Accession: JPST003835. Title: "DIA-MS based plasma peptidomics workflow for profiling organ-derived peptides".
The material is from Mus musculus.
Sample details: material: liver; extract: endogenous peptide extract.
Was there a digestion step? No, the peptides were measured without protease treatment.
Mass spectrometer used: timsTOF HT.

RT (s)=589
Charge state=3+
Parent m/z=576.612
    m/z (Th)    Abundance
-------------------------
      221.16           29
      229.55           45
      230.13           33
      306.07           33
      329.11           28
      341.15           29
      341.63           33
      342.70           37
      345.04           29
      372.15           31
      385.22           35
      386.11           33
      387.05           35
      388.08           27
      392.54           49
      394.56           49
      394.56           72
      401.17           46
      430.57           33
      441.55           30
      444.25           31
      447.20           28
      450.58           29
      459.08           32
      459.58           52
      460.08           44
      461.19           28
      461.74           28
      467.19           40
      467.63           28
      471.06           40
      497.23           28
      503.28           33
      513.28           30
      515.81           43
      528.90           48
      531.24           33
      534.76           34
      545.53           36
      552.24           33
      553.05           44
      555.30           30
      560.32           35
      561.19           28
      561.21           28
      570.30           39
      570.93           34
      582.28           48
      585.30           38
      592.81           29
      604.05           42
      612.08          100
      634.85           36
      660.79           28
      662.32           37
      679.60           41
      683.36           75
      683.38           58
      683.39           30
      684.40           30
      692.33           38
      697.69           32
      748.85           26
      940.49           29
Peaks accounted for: y3 +KTH = 385.22, y5 +GA = 513.28, y6 +G = 570.30, y7 +L = 683.39, y9 +EQ = 940.49, y11^2+ +TQ = 585.30, y12^2+ +V = 634.85, y9-H2O^2+ = 461.74, p-NH3^3+ = 570.93
ID: TNEDVTQEQLGGAKTH, 0.90
Mods: none | Formula: C70H114N22O29 | Share of listed intensity explained: 12% | Bonds covered: 7 of 15 | Protein match: Propionyl-CoA carboxylase beta chain, mitochondrial (Pccb, Q99MN9) | Taxon: Mus musculus | Order taken from the database: T1-D4, T6-Q7, E8-Q9, G12-A13, K14-H16